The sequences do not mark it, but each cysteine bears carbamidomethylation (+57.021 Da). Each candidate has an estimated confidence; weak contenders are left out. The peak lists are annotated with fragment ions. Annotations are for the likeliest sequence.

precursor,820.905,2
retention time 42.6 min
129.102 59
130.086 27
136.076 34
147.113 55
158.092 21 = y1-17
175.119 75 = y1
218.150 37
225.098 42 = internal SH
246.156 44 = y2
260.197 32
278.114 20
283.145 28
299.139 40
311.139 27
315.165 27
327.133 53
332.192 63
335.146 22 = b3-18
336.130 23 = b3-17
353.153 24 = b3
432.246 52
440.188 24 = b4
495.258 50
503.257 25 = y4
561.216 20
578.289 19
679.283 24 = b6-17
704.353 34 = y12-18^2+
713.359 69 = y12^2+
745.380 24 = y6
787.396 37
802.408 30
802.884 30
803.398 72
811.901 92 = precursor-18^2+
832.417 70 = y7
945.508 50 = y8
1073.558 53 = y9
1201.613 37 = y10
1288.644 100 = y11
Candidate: QSHSQQLSEIQEAR - confident
PTMs: none
Monoisotopic mass: 1639.7914 Da
Explained intensity: 51%
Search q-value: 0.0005
Source protein: HoloCentric chromosome binding Protein (hcp-1, O76447)
Species: Caenorhabditis elegans
Measured neutral mass: 1639.795 Da
Order not shown by the fragments: Q1-S2, E9-I10, Q11-E12

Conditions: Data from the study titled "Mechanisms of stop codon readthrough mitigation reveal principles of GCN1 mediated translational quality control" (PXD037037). Species in the dataset: Caenorhabditis elegans and Homo sapiens. The proteins had been digested by trypsin. For these measurements the instrument was Q Exactive HF and fragmentation was done by HCD.